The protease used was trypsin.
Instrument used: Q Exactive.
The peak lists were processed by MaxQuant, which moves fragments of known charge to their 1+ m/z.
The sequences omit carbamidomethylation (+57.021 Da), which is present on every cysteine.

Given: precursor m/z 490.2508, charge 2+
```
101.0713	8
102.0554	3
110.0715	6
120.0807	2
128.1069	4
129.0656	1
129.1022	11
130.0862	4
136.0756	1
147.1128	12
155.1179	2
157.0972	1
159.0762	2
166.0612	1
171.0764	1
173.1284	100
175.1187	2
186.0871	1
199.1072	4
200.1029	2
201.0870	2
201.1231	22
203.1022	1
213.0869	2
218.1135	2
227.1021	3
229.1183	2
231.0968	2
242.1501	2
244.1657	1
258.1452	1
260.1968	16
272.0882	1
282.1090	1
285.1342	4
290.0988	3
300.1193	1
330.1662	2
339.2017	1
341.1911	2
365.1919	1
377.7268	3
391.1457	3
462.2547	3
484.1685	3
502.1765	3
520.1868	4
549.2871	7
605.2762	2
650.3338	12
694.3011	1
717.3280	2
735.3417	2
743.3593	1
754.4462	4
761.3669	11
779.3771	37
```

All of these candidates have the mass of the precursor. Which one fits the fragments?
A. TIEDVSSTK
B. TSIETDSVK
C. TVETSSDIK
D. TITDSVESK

Answer C: TVETSSDIK. Match counts for b and y ions: 1 for A, 2 for B, 9 for C and 3 for D.

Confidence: very strong, 99%
Annotated peaks: a2 at 173.1284; y7 at 779.3771; b2 at 201.1231; y2 at 260.1968; y6 at 650.3338; y1 at 147.1128; y7-H2O at 761.3669; y1-H2O at 129.1022; y5 at 549.2871; y1-NH3 at 130.0862; internal SSD at 290.0988; y4 at 462.2547; internal TSSD at 391.1457; immonium E at 102.0554; b6 at 605.2762; b3 at 330.1662; internal VE at 229.1183; internal ET-H2O at 213.0869; internal ET at 231.0968; internal SSD-H2O at 272.0882; internal ET-CO at 203.1022